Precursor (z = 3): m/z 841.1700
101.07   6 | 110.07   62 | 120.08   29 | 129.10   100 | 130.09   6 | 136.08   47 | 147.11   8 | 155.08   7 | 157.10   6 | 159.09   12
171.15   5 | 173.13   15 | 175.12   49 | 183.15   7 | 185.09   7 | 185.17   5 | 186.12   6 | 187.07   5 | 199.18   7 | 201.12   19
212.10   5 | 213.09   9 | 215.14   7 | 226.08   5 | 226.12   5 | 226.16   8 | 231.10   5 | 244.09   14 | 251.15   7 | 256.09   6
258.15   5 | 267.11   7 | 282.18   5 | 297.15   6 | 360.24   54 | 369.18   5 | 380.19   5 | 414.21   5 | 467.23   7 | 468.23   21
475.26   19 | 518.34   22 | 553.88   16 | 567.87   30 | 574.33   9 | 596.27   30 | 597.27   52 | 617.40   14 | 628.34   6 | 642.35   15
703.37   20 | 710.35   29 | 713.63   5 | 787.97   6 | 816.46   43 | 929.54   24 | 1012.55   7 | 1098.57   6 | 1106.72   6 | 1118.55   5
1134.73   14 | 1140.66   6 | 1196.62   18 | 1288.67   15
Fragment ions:
175.12 → y1
282.18 → internal PLA
360.24 → y3
475.26 → y4
518.34 → b9^2
567.87 → b10^2
574.33 → y5
617.40 → b11^2
703.37 → y6
787.97 → b15-H2O^2
816.46 → y7
929.54 → y8
1134.73 → b10
1140.66 → y21^2
1288.67 → y12
Suggested sequence: KIKDRLPLAVVGSNTIIEVN(deam)GKR, secure, 99%
Modifications: deamidation on N20; Molecular formula: C111H197N33O33; Intensity explained: 32%; Bond coverage: 11 of 22; Neutral mass: 2520.488 Da; Stretches of unproven order: K1-I2, K3-A9, G12-T15, G21-K22

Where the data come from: Sample: Homo sapiens. The proteins had been digested by trypsin. Fragmentation | HCD.